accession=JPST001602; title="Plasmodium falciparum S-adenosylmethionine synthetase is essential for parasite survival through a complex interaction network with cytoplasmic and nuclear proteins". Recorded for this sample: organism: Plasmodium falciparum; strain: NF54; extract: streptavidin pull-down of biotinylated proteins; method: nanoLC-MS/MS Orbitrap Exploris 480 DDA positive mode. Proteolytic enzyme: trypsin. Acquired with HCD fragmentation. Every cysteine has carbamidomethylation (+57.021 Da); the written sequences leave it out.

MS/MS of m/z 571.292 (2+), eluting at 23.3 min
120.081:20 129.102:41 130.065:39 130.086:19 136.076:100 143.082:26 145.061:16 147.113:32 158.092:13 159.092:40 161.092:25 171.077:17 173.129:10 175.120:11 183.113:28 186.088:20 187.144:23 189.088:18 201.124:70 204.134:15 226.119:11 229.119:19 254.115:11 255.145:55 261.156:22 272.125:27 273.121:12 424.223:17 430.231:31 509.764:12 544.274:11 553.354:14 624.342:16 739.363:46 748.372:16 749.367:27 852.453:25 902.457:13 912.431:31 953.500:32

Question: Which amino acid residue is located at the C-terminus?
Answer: Lysine, symbol K.

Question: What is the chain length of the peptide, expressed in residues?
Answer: Residue count: 10.

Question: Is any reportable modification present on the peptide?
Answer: No reportable modification.

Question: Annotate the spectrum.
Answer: 147.113 y1 +K; 261.156 y2 +N; 424.223 y3 +Y; 624.342 y5 +SL; 739.363 y6 +D; 852.453 y7 +L; 953.500 y8 +T; 189.088 b2 +ST; 129.102 y1-H2O; 130.086 y1-NH3; 171.077 b2-H2O; 272.125 b3-H2O; 161.092 a2; 136.076 immonium Y

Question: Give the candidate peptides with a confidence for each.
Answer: STTLDSLYNK - 99%

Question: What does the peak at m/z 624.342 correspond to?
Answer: Peak at m/z 624.342, assigned y5: the last 5 residues (SLYNK), charge 1+.

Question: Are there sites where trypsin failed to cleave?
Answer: No site was missed.

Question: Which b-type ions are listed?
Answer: b2.

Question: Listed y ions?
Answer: y1, y2, y3, y5, y6, y7 and y8.